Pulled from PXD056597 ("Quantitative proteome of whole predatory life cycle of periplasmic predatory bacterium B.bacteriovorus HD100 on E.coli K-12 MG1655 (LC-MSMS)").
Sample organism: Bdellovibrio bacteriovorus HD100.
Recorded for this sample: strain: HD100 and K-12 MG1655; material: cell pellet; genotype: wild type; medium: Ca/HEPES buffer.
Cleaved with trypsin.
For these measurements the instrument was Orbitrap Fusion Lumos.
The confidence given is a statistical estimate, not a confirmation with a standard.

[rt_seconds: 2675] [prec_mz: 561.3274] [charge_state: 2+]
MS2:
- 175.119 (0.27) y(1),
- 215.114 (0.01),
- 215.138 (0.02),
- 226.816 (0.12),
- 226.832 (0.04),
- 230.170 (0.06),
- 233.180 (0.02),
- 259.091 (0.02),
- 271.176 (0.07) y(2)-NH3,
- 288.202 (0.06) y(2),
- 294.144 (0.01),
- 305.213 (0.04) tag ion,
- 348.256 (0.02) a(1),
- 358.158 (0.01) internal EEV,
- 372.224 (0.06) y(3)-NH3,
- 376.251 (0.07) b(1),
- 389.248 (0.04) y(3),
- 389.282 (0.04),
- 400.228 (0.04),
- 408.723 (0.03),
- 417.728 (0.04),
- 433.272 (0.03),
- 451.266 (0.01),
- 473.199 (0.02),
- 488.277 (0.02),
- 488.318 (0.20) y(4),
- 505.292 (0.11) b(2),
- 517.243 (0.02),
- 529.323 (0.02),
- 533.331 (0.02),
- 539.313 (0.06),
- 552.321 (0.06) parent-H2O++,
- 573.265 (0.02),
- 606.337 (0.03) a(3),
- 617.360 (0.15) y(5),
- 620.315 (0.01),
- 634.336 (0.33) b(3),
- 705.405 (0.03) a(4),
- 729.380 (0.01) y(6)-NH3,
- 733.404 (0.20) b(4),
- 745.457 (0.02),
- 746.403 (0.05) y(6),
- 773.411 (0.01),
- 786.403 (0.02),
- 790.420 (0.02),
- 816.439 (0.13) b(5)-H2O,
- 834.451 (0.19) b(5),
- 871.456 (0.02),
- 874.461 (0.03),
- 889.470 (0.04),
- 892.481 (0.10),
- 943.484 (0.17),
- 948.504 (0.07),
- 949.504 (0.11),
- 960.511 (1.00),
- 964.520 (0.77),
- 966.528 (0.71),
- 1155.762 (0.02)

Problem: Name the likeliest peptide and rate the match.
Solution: (tmtpro)-AEEVTLR (prob. 99%)